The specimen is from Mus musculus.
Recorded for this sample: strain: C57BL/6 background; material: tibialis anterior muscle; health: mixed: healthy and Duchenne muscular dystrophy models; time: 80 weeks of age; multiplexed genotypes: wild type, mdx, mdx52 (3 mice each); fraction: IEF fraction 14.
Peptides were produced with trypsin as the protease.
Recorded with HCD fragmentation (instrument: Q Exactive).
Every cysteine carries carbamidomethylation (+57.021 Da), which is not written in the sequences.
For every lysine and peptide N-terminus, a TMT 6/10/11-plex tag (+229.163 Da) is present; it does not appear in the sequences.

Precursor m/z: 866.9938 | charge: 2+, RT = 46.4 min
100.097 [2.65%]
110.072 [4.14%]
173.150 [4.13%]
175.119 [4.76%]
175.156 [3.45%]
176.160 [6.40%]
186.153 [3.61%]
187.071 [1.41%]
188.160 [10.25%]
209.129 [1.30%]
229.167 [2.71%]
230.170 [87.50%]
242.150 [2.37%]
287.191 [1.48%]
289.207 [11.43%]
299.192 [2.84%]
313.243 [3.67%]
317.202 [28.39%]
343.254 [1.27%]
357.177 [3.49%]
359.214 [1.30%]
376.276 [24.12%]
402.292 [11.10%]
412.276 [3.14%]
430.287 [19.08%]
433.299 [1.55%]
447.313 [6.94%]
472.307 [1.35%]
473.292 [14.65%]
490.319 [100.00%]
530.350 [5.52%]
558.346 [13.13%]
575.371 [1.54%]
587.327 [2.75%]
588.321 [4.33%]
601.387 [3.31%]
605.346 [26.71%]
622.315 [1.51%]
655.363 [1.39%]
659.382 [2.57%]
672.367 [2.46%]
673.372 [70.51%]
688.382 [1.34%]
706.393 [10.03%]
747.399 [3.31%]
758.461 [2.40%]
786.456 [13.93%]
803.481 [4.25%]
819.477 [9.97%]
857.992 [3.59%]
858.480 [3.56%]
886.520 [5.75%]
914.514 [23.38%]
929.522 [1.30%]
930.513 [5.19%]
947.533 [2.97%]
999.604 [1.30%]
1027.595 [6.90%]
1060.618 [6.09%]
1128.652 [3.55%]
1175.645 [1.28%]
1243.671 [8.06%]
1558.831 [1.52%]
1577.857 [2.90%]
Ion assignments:
- y1, 376.276
- y2, 490.319
- y3, 605.346
- y4, 706.393
- y5, 819.477
- y6, 947.533
- y7, 1060.618
- y8, 1175.645
- b1, 317.202
- b2, 430.287
- b3, 558.346
- b4, 673.372
- b5, 786.456
- b6, 914.514
- b7, 1027.595
- b8, 1128.652
- b9, 1243.671
- y2-18, 472.307
- y2-17, 473.292
- y4-18, 688.382
- y6-18, 929.522
- y6-17, 930.513
- b2-18, 412.276
- b4-18, 655.363
- a1, 289.207
- a2, 402.292
- a3, 530.350
- a5, 758.461
- a6, 886.520
- a7, 999.604
- precursor-18^2+, 857.992
- precursor-17^2+, 858.480
- int(LQ), 242.150
- int(LQD), 357.177
- intact tag, 230.170
Best candidate: SLQDLQLTN(deam)NK
Match confidence: 0.99
Elemental formula: C69[13C]8H131N17[15N]2O25; Error: -2.4 ppm; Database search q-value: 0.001; Source protein: Lumican (Lum, P51885)